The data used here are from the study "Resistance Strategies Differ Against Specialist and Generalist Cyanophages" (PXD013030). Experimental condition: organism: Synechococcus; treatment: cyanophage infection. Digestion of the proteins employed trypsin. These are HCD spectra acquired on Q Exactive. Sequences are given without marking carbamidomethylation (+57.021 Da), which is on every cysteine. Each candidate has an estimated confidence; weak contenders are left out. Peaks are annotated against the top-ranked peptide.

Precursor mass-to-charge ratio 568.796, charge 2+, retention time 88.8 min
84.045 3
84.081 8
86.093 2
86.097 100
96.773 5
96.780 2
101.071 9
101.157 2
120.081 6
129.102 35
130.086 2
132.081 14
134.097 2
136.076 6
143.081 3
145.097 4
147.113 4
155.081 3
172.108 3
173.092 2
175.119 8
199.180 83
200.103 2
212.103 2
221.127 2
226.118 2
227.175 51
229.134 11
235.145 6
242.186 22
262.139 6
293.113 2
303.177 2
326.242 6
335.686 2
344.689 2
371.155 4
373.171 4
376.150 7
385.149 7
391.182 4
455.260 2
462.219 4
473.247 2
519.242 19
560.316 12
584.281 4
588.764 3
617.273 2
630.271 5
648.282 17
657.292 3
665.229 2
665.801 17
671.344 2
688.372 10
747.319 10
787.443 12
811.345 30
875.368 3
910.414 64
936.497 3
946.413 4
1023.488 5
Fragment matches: 84.045 is Imm-E-H2O | 84.081 is Imm-K-NH3 | 86.097 is Imm-L/I | 129.102 is y1-H2O | 130.086 is y1-NH3 | 136.076 is Imm-Y | 147.113 is y1 | 199.180 is a2 | 227.175 is b2 | 262.139 is y2 | 293.113 is YE internal | 326.242 is b3 | 373.171 is y3-H2O | 391.182 is y3 | 462.219 is y4 | 519.242 is y5 | 630.271 is y6-H2O | 648.282 is y6 | 811.345 is y7 | 910.414 is y8 | 1023.488 is y9
Putative IDs: {"IIVYEGAEDK": "99%"}
Formula: C51H81N11O18
Matched intensity: 67%
Bond coverage: 9 of 9
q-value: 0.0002
Neutral mass: 1135.577 Da
Order taken from the database: none